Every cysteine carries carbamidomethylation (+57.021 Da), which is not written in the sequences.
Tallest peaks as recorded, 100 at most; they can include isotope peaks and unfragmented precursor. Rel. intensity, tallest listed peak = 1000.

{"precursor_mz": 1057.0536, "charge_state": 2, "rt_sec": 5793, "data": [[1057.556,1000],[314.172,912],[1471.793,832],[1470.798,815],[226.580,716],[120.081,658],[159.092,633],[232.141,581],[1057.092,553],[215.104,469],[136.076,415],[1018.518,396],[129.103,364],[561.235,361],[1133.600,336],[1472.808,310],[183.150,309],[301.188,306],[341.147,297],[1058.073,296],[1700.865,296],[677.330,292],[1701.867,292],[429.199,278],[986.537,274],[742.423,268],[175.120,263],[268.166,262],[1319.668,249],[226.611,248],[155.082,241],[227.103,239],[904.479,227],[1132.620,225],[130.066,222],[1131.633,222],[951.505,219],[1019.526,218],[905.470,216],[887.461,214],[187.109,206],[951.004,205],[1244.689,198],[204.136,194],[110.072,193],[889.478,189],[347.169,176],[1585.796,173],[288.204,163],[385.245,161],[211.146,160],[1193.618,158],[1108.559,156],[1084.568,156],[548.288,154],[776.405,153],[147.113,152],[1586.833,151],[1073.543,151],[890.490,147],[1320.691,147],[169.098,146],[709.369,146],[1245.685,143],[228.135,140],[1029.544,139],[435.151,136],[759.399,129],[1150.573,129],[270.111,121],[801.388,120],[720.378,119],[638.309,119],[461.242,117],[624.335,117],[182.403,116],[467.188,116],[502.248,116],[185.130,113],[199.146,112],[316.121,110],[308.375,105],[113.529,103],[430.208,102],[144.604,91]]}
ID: VDVVDDPELLELVEMELR
Estimated probability: 90%
Error: +12.6 ppm; Intensity explained: 33%; Cleavages seen: 14 of 17; Order taken from the database: V1-D2, P7-E8, M15-E16
Assignments:
314.172 b3
1471.793 y12 isotope
1470.798 y12
215.104 b2
1018.518 y8
1472.808 y12 2nd isotope
1700.865 y14
677.330 y5
1701.867 y14 isotope
429.199 internal DVVD
175.120 y1
1319.668 b12-H2O
1131.633 y9
1019.526 y8 isotope
187.109 a2
1244.689 y10
889.478 y7
1585.796 y13
288.204 y2
548.288 y4
776.405 y6
1245.685 y10 isotope

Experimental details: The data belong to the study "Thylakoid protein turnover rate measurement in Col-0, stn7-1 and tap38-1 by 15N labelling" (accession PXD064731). Sample source (organism): Arabidopsis thaliana. Experimental condition: strain: Col-0; genotype: wild type; treatment: 15N metabolic labelling. The digest was prepared with trypsin. Which instrument and fragmentation? Orbitrap Exploris 240 and HCD.